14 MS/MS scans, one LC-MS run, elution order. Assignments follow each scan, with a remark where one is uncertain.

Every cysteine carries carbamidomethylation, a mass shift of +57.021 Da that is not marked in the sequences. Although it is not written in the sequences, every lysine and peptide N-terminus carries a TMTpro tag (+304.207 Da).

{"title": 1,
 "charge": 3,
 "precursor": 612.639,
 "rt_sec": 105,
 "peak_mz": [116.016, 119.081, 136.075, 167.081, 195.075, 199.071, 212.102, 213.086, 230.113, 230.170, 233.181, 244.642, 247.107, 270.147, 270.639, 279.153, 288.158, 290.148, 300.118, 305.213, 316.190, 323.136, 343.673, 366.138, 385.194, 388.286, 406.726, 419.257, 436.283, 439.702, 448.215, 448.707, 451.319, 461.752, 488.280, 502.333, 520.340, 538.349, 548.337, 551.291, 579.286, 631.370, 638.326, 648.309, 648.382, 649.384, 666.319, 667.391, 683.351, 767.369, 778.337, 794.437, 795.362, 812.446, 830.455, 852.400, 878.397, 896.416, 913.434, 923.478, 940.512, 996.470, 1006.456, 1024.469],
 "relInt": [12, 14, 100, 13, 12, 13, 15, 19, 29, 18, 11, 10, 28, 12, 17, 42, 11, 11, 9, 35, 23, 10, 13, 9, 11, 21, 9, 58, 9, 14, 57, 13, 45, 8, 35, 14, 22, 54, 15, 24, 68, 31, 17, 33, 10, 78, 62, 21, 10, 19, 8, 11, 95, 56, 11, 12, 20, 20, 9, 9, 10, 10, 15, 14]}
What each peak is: nothing assigned
First choice: none found

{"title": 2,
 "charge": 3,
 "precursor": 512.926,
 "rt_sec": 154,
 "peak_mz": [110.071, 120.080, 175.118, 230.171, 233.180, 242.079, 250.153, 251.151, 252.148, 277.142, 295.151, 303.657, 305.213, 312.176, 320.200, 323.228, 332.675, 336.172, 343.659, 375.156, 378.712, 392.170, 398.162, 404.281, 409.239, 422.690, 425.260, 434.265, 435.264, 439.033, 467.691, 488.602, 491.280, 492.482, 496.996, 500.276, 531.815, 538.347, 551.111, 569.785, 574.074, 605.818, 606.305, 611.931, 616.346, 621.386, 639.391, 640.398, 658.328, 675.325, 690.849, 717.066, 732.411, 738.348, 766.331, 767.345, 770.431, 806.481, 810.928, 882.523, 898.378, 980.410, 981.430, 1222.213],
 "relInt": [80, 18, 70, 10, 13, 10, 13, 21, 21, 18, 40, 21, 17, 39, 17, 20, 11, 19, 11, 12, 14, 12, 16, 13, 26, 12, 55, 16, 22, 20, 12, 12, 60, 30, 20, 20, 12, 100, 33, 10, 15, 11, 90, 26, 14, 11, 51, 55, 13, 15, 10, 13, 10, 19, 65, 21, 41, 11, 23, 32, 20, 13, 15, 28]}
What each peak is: 175.12 y1 | 312.18 y2 | 425.26 y3 | 538.35 y4 | 639.39 y5 | 320.20 y5++ | 770.43 y6 | 491.28 b2 | 606.31 b3 | 766.33 b4 | 295.15 y2-NH3 | 621.39 y5-H2O | 980.41 b6-H2O | 251.15 internal IH | 110.07 Imm-H | 305.21 tag ion | 640.40 y5 isotope
First choice: EGDCMTIIHR at M+1 [99%]
Intensity explained: 51% | Bonds covered: 8 of 9 | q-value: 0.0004 | Organism: Homo sapiens

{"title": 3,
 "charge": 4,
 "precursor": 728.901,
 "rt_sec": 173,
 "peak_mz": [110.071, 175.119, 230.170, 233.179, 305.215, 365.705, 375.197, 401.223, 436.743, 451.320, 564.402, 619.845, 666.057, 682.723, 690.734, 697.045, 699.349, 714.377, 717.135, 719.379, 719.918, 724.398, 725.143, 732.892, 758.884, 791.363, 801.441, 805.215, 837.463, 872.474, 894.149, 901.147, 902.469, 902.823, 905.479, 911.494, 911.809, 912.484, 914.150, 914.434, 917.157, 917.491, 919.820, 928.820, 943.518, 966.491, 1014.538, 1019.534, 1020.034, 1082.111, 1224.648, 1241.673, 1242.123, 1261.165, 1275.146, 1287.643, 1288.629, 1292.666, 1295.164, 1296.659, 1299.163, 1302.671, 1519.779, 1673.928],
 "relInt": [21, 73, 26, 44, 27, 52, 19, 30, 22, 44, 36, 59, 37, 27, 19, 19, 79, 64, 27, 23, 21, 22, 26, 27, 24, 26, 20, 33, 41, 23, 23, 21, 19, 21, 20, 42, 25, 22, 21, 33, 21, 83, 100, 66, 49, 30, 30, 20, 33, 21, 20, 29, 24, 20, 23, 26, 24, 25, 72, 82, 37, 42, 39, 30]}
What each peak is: 175.12 y1 | 375.20 y3 | 714.38 y6 | 724.40 y10++ | 837.46 y12++ | 966.49 y14++ | 619.85 b6++ | 732.89 b8++ | 305.22 tag ion
First choice: KGGEEEPEATKEPLEAER at M+1 [80%]

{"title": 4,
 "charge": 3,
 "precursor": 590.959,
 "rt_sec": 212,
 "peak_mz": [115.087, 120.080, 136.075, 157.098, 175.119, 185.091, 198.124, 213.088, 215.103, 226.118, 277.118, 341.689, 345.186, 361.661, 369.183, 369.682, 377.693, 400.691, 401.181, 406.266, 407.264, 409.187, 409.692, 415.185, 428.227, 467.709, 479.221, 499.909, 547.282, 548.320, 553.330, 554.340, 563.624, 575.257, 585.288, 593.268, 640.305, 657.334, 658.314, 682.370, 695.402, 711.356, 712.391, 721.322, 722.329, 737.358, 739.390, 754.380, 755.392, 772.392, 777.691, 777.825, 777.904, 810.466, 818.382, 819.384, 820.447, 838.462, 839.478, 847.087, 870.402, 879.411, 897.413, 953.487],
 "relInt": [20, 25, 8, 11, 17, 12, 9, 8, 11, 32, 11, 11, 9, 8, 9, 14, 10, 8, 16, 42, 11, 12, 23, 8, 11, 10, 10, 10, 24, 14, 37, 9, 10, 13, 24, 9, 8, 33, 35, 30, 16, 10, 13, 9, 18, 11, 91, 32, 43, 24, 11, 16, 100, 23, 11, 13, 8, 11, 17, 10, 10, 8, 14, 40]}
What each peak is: 175.12 y1 | 409.19 y3 | 593.27 y5 | 721.32 y6 | 818.38 y7 | 409.69 y7++ | 406.27 b1 | 553.33 b2 | 682.37 b3 | 739.39 b4 | 838.46 b5 | 953.49 b6 | 345.19 y3-CH4SO | 575.26 y5-H2O | 657.33 y6-CH4SO | 754.38 y7-CH4SO | 377.69 y7-CH4SO++ | 400.69 y7-H2O++ | 401.18 y7-NH3++ | 820.45 b5-H2O | 810.47 a5 | 585.29 precursor-NH3+++ | 120.08 Imm-F
First choice: TFEGVDPQT[Dehydrated]TSM[Oxidation]R [40%]; alternatively TFEGVDPQTT[Dehydrated]SM[Oxidation]R [40%]
Same sequence; the site is what is uncertain.
Organism: Homo sapiens

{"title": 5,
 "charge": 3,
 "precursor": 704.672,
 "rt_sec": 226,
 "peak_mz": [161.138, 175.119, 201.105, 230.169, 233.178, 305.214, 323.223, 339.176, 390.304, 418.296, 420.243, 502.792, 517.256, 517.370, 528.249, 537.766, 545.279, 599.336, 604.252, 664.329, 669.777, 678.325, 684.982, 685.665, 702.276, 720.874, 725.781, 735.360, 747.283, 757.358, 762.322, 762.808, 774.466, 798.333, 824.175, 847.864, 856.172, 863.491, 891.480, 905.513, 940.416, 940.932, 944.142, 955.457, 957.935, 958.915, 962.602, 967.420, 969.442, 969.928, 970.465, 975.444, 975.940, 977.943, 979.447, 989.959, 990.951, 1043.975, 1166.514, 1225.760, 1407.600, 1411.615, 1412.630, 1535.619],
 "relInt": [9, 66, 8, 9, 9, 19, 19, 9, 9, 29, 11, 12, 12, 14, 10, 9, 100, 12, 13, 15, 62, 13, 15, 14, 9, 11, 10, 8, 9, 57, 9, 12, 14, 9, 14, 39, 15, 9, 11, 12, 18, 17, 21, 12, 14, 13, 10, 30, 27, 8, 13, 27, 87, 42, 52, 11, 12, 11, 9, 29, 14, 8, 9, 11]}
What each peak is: 175.12 y1 | 545.28 y5 | 757.36 y7 | 604.25 y11++ | 669.78 y12++ | 762.81 y14++ | 798.33 y15++ | 847.86 y16++ | 418.30 b1 | 517.37 b2 | 774.47 b5 | 905.51 b6 | 528.25 y5-NH3 | 725.78 y13-NH3++ | 390.30 a1 | 305.21 tag ion
First choice: LVAGEMGQNEPDQGGQR and a sodium ion in place of a proton (+21.982 Da), position not fixed by the fragments [90%]
Organism: Homo sapiens

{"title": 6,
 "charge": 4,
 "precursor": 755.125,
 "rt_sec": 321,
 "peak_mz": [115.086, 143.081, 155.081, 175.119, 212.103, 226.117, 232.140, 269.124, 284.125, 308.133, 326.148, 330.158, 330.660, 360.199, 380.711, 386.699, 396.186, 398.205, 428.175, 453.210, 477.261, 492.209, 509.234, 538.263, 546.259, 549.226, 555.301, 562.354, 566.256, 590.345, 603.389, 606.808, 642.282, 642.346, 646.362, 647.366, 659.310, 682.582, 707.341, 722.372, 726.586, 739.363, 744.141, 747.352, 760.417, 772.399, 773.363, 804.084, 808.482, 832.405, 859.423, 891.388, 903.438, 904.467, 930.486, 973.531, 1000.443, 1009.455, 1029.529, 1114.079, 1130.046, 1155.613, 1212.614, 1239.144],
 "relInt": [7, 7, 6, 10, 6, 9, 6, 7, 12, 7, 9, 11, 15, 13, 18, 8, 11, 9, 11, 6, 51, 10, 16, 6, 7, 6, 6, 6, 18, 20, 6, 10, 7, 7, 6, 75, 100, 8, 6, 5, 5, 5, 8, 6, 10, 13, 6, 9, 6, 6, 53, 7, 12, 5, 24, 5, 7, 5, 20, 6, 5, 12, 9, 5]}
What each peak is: 175.12 y1 | 232.14 y2 | 360.20 y3 | 546.26 y5 | 659.31 y6 | 330.16 y6++ | 772.40 y7 | 386.70 y7++ | 859.42 y8 | 1029.53 y10 | 903.44 y18++ | 477.26 b2 | 590.35 b3 | 647.37 b4 | 760.42 b5 | 930.49 b7 | 1212.61 b10 | 642.28 y6-NH3 | 562.35 a3 | 155.08 internal GP | 212.10 internal PN | 226.12 internal PQ | 269.12 internal GPN | 284.13 internal GP[Oxidation]P[Oxidation] | 326.15 internal GPNG | 396.19 internal P[Oxidation]GPQ | 428.18 internal P[Oxidation]GEQ | 453.21 internal P[Oxidation]GPQG | 509.23 internal P[Oxidation]P[Oxidation]GPQ | 566.26 internal P[Oxidation]P[Oxidation]GPQG
First choice: GDIGP[Oxidation]P[Oxidation]GPQGP[Oxidation]P[Oxidation]GPQGPNGLSIP[Oxidation]GEQGR [25%]; alternatively GDIGP[Oxidation]P[Oxidation]GPQGPP[Oxidation]GP[Oxidation]QGPNGLSIP[Oxidation]GEQGR [25%]; alternatively GDIGP[Oxidation]P[Oxidation]GPQGPP[Oxidation]GPQGP[Oxidation]NGLSIP[Oxidation]GEQGR [25%]
Same sequence; the site is what is uncertain.

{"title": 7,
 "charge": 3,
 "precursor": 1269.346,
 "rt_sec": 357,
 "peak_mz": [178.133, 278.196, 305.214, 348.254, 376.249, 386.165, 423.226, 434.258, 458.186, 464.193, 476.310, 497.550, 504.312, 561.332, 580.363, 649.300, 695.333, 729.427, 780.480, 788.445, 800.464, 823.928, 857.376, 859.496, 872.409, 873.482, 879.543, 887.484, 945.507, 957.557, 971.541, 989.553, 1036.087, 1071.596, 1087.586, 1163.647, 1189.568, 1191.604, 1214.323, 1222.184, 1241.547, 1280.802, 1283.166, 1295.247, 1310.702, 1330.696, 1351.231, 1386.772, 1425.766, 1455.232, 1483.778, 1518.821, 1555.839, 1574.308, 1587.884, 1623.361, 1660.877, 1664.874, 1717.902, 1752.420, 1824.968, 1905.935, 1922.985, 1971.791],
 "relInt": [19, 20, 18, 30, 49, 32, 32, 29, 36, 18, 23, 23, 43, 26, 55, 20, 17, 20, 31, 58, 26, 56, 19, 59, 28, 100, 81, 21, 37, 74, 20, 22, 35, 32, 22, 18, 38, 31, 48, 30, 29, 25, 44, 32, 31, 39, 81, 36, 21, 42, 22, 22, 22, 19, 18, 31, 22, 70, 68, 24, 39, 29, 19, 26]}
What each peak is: 580.36 y2 | 780.48 y4 | 879.54 y5 | 1310.70 y9 | 1425.77 y10 | 1664.87 y13 | 1623.36 y26++ | 376.25 b1 | 504.31 b2 | 561.33 b3 | 729.43 b5 | 800.46 b6 | 887.48 b7 | 1087.59 b9 | 873.48 b12++ | 971.54 b14++ | 1036.09 b15++ | 1071.60 b16++ | 823.93 y13-H2O++ | 1717.90 y14-H2O | 1351.23 y20-H2O++ | 1283.17 b21-H2O++ | 1455.23 b24-H2O++ | 348.25 a1 | 476.31 a2 | 859.50 a7 | 788.45 internal EEPK | 305.21 tag ion
First choice: AQGPAASAEEPKPVEAPAAN[Deamidated]SDQTVTVKE [90%]
Intensity explained: 54% | Bonds covered: 16 of 28 | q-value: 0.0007 | Organism: Homo sapiens

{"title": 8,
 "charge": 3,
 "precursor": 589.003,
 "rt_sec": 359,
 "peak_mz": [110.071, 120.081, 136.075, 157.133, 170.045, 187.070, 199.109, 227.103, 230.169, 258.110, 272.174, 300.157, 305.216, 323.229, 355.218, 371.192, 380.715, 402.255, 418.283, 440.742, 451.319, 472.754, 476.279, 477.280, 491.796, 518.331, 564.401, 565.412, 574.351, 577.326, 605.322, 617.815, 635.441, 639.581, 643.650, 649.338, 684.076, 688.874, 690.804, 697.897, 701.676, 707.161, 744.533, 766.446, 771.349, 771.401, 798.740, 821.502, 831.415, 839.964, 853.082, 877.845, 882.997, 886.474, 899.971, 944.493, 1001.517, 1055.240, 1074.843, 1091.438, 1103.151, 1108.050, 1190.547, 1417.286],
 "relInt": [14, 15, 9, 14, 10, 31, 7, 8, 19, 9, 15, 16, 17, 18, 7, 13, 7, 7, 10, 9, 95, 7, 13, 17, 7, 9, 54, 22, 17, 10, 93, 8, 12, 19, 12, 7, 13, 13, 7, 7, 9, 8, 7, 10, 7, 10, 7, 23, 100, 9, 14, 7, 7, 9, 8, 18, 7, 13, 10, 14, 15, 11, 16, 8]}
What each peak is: 451.32 y1 | 564.40 y2 | 635.44 y3 | 821.50 y5 | 476.28 b2 | 605.32 b3 | 831.42 b5 | 944.49 b6 | 1001.52 b7 | 402.26 y5-H2O++ | 577.33 a3 | 883.00 precursor++ | 187.07 internal GE | 199.11 internal EP-CO | 227.10 internal EP | 258.11 internal GEA | 300.16 internal EIG | 371.19 internal IGEA | 305.22 tag ion
First choice: GNEPEIGEALK [99%]
Intensity explained: 52% | Bonds covered: 8 of 10 | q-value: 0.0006 | Organism: Homo sapiens | Termini: one end was not made by the enzyme

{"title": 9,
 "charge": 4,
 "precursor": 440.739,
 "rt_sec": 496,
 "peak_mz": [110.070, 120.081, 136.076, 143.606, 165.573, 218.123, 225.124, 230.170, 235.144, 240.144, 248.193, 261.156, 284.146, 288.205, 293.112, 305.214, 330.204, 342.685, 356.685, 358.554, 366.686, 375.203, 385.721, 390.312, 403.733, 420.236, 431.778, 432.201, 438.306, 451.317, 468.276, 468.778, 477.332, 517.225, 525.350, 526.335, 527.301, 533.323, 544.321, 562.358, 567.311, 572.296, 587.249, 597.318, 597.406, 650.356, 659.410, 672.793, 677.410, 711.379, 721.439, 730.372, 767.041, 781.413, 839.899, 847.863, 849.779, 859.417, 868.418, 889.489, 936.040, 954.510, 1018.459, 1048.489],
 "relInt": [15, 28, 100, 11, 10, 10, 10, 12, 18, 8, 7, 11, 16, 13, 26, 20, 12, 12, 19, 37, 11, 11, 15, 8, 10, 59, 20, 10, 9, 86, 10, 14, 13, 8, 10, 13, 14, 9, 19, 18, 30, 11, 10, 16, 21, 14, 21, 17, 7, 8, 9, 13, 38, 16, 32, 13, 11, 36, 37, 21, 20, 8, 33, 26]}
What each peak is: nothing assigned
First choice: unidentified

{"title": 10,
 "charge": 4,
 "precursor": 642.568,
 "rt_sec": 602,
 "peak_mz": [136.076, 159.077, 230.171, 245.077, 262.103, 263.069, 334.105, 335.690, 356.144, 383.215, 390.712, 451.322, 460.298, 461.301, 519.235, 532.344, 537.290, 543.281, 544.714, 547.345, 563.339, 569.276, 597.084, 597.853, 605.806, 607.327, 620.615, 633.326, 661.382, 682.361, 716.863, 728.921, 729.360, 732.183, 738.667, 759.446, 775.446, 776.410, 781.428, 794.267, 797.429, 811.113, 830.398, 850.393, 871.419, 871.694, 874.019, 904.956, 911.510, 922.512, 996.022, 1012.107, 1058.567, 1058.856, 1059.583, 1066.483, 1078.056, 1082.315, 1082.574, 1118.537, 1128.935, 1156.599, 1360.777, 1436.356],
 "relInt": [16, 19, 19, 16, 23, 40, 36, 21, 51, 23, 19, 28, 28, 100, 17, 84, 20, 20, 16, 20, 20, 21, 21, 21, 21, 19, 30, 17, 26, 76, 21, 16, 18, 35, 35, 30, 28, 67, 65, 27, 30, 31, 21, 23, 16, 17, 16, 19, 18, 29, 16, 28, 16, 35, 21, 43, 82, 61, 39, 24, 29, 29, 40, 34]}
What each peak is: 383.22 y3 | 569.28 y5 | 682.36 y6 | 781.43 y7 | 461.30 b2 | 532.34 b3 | 661.38 b4 | 776.41 b5 | 1082.57 y9-H2O | 334.11 internal DM[Oxidation]A | 136.08 Imm-Y
First choice: VGAEDADGIDM[Oxidation]AYRVLADHAR at M+2 [85%]
Intensity explained: 28% | Bonds covered: 8 of 20 | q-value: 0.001 | Organism: Homo sapiens

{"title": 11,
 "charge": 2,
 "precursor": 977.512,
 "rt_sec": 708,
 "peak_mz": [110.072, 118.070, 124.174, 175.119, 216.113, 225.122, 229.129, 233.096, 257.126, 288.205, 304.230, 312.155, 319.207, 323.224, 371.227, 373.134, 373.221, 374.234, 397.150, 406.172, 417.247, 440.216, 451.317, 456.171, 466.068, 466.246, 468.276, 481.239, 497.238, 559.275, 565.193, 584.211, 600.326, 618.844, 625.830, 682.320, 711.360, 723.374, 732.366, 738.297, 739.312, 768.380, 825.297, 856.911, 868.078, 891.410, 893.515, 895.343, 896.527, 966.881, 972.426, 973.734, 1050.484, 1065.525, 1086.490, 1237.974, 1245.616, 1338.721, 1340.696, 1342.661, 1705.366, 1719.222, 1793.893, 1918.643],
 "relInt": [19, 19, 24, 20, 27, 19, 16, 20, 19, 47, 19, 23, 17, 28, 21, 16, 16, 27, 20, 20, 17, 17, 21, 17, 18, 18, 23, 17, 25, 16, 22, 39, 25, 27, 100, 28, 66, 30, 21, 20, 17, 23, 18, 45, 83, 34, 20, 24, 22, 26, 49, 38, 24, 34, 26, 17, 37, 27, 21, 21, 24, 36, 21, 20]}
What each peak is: 175.12 y1 | 288.21 y2 | 417.25 y3 | 468.28 b1 | 711.36 b3 | 1340.70 y11-H2O
First choice: YQDTIQQLENELR [30%]

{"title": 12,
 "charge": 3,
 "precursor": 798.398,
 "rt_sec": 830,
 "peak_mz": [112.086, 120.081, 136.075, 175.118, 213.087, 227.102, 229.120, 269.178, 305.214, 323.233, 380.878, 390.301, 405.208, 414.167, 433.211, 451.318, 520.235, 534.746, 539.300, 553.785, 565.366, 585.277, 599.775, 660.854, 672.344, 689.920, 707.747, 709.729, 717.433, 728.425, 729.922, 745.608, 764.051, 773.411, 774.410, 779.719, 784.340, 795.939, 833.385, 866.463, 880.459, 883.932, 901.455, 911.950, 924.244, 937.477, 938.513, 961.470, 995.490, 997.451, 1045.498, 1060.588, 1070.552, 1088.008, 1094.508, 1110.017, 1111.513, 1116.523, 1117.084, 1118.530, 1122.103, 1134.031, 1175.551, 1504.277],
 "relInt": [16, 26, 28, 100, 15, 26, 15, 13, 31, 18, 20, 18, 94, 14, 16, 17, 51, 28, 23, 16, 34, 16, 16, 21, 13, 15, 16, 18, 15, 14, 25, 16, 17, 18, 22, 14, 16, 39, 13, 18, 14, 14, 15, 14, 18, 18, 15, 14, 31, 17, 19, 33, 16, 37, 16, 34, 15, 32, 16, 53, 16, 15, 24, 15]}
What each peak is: 175.12 y1 | 405.21 y3 | 520.24 y4 | 1175.55 y10 | 833.39 y14++ | 565.37 b2 | 728.43 b3 | 390.30 a1 | 112.09 Imm-R-NH3 | 120.08 Imm-F | 136.08 Imm-Y | 305.21 tag ion
First choice: IFYPEIEEVQALDDTER + a sodium ion in place of a proton (+21.982 Da) (site open) [40%]

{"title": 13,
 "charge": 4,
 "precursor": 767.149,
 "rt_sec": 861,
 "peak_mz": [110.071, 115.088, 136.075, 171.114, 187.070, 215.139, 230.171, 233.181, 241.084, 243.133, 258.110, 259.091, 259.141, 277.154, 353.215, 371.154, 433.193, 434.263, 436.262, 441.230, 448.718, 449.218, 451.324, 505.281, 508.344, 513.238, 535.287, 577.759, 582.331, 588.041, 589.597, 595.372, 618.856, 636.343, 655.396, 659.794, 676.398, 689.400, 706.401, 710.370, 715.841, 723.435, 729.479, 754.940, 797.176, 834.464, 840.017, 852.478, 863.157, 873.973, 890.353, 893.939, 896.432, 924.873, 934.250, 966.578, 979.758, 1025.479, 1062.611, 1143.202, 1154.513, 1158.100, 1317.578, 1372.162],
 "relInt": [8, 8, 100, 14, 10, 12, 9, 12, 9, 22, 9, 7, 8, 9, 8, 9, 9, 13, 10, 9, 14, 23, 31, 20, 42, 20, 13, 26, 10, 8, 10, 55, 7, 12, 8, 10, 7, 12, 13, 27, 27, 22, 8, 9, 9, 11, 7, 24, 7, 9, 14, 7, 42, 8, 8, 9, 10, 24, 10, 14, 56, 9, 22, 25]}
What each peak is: 451.32 y1 | 508.34 y2 | 595.37 y3 | 723.44 y4 | 852.48 y5 | 434.26 b1 | 710.37 b3 | 896.43 b5 | 1025.48 b6 | 1154.51 b7 | 1317.58 b8 | 706.40 y4-NH3 | 353.22 y4-H2O++ | 834.46 y5-H2O | 171.11 internal LG | 187.07 internal EG | 215.14 internal IT | 243.13 internal LE | 258.11 internal EQ | 277.15 internal YL | 136.08 Imm-Y
First choice: EFEGEEEYLEILGITREQSGK at M+1 [85%]
Intensity explained: 54% | Bonds covered: 11 of 20 | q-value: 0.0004 | Organism: Homo sapiens

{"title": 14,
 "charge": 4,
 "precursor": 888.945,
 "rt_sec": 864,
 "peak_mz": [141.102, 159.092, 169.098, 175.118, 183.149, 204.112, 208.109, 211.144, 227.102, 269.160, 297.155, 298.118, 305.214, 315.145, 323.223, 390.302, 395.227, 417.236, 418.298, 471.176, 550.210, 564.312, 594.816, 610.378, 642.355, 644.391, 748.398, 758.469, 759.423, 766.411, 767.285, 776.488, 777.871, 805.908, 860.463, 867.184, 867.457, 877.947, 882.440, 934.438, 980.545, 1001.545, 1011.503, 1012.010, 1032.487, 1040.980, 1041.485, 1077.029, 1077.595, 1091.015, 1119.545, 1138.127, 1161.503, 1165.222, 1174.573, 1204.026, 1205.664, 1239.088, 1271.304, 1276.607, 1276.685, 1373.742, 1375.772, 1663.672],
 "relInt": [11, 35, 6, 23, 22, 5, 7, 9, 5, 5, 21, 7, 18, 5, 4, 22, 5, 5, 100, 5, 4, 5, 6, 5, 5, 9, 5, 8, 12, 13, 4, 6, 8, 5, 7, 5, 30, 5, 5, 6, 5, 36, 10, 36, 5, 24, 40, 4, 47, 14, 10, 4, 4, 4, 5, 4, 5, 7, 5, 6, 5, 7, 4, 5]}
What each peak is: 175.12 y1 | 564.31 y4 | 766.41 y6 | 867.46 y7 | 980.55 y8 | 1077.60 y9 | 1205.66 y10 | 1276.69 y11 | 1373.74 y12 | 1011.50 y18++ | 1119.55 y20++ | 1276.61 y22++ | 418.30 b1 | 644.39 b3 | 759.42 b4 | 1001.55 b6 | 748.40 y6-H2O | 594.82 y10-NH3++ | 1174.57 y21-H2O++ | 390.30 a1 | 141.10 internal PA-CO | 169.10 internal PA | 183.15 internal PI-CO | 211.14 internal PI | 227.10 internal PE | 297.16 internal PAQ | 315.15 internal WQ | 417.24 internal ITTT | 550.21 internal PE[Cation:Na]SVD | 159.09 Imm-W | 305.21 tag ion
First choice: IPEDEIWQSEPESVDVPAQPITTTFLER plus a sodium ion in place of a proton (+21.982 Da), site not determined [90%]
Organism: Homo sapiens

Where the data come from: The biological source of the sample is Homo sapiens. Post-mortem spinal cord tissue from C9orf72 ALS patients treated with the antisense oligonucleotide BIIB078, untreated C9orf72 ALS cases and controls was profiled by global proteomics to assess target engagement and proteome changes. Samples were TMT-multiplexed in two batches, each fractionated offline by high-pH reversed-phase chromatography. The sample: run type: fraction series; material: spinal cord tissue; extract: high-pH reversed-phase peptide fraction; fraction: 54. Proteins were digested with trypsin. Spectra were recorded on Orbitrap Astral using HCD fragmentation.